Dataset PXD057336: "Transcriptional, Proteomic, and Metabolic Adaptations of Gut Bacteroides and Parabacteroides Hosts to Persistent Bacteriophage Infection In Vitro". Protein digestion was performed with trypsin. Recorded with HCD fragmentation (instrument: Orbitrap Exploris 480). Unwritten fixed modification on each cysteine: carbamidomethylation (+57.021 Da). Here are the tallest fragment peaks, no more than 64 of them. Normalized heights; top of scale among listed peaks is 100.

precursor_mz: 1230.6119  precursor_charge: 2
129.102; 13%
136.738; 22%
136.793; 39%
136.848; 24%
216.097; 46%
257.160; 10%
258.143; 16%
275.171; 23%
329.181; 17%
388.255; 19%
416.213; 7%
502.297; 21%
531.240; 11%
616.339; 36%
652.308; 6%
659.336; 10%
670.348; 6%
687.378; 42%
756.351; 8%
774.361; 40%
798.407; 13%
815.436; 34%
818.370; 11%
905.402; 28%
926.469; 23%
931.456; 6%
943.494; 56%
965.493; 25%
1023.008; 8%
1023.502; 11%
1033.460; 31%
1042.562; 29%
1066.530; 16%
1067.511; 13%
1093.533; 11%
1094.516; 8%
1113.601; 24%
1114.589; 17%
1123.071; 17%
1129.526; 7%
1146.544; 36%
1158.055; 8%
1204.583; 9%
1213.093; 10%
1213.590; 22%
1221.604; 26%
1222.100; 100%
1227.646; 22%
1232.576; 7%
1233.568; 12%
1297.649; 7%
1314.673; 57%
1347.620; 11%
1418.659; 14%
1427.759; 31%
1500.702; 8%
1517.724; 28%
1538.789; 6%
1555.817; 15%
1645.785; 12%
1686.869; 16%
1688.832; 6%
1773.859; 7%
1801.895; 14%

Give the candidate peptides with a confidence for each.
SQLSDKDMQLSNAVQQANNLQK [very high, 99%]

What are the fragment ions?
y1-H2O (129.102); b2 (216.097); y2-H2O (257.160); y2-NH3 (258.143); y2 (275.171); b3 (329.181); y3 (388.255); b4 (416.213); y4 (502.297); b5 (531.240); y5 (616.339); b6 (659.336); y6-NH3 (670.348); y6 (687.378); b7-H2O (756.351); b7 (774.361); y7-NH3 (798.407); y7 (815.436); b8 (905.402); y8-NH3 (926.469); y8 (943.494); y17 2+ (965.493); y18 2+ (1023.008); y18 2+ 13C (1023.502); b9 (1033.460); y9 (1042.562); y19 2+ (1066.530); b20 2+ (1093.533); y10 (1113.601); y20 2+ (1123.071); b10-NH3 (1129.526); b10 (1146.544); precursor-H2O 2+ (1221.604); precursor-NH3 2+ (1222.100); y11 (1227.646); b11 (1233.568); y12-NH3 (1297.649); y12 (1314.673); b12 (1347.620); b13 (1418.659); y13 (1427.759); b14-NH3 (1500.702); b14 (1517.724); y14-NH3 (1538.789); y14 (1555.817); b15 (1645.785); y15 (1686.869); y16 (1801.895)

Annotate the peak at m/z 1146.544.
The peak at m/z 1146.544 comes from b10, that is, the first 10 residues (SQLSDKDMQL), charge 1+.